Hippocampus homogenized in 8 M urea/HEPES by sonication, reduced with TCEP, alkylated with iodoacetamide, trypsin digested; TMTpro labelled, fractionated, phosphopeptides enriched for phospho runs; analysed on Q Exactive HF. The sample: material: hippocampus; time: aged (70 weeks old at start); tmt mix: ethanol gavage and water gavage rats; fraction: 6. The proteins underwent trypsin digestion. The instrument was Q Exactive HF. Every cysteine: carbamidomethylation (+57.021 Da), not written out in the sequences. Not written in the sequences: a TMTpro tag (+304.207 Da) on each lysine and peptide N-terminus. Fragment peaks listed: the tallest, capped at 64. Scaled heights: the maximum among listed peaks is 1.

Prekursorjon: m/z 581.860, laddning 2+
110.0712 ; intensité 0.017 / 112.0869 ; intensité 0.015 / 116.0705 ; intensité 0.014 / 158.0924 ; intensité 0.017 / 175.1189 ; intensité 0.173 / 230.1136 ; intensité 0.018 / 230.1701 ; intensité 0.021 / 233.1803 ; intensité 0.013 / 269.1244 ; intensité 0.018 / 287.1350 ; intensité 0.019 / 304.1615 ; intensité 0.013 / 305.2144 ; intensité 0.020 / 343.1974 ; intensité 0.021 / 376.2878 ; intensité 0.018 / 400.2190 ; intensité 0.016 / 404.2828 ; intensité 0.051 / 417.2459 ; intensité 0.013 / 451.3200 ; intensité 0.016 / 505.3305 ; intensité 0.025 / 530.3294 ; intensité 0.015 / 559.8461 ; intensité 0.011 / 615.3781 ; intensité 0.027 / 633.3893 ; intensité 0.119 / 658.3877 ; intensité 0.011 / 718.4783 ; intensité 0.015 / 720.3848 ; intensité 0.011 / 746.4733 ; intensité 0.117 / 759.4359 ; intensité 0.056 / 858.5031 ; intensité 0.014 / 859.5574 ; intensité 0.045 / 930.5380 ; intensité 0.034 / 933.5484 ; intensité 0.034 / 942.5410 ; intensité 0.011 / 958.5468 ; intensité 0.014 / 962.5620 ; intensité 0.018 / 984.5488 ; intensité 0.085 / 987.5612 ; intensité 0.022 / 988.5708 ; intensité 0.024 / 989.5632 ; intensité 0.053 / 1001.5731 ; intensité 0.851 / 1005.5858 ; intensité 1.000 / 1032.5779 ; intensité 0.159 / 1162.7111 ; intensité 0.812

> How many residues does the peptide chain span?
7 residues long.

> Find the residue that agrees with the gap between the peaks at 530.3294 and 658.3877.
The step is 128.0583; glutamine (Q) has residue mass 128.0586 and matches it.

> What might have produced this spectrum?
VTQLLER
P(correct): 0.99

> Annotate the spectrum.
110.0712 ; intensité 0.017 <?> / 112.0869 ; intensité 0.015 <immonium R-NH3> / 116.0705 ; intensité 0.014 <?> / 158.0924 ; intensité 0.017 <y1-NH3> / 175.1189 ; intensité 0.173 <y1> / 230.1136 ; intensité 0.018 <?> / 230.1701 ; intensité 0.021 <?> / 233.1803 ; intensité 0.013 <?> / 269.1244 ; intensité 0.018 <?> / 287.1350 ; intensité 0.019 <y2-NH3> / 304.1615 ; intensité 0.013 <y2> / 305.2144 ; intensité 0.020 <cleaved tag> / 343.1974 ; intensité 0.021 <?> / 376.2878 ; intensité 0.018 <a1> / 400.2190 ; intensité 0.016 <y3-NH3> / 404.2828 ; intensité 0.051 <b1> / 417.2459 ; intensité 0.013 <y3> / 451.3200 ; intensité 0.016 <?> / 505.3305 ; intensité 0.025 <b2> / 530.3294 ; intensité 0.015 <y4> / 559.8461 ; intensité 0.011 <?> / 615.3781 ; intensité 0.027 <b3-H2O> / 633.3893 ; intensité 0.119 <b3> / 658.3877 ; intensité 0.011 <y5> / 718.4783 ; intensité 0.015 <a4> / 720.3848 ; intensité 0.011 <?> / 746.4733 ; intensité 0.117 <b4> / 759.4359 ; intensité 0.056 <y6> / 858.5031 ; intensité 0.014 <?> / 859.5574 ; intensité 0.045 <b5> / 930.5380 ; intensité 0.034 <?> / 933.5484 ; intensité 0.034 <?> / 942.5410 ; intensité 0.011 <?> / 958.5468 ; intensité 0.014 <?> / 962.5620 ; intensité 0.018 <?> / 984.5488 ; intensité 0.085 <?> / 987.5612 ; intensité 0.022 <?> / 988.5708 ; intensité 0.024 <?> / 989.5632 ; intensité 0.053 <?> / 1001.5731 ; intensité 0.851 <?> / 1005.5858 ; intensité 1.000 <?> / 1032.5779 ; intensité 0.159 <?> / 1162.7111 ; intensité 0.812 <prec>

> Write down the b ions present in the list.
b1, b2, b3, b4 and b5.

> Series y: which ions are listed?
y1, y2, y3, y4, y5 and y6.

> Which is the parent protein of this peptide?
Plectin (Plec, P30427), residues 1321 to 1327 (other genes whose proteins hold it: 2).

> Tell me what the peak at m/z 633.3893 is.
m/z: 633.3893 | Ion: b3 | Description: the first 3 residues (VTQ), charge 1+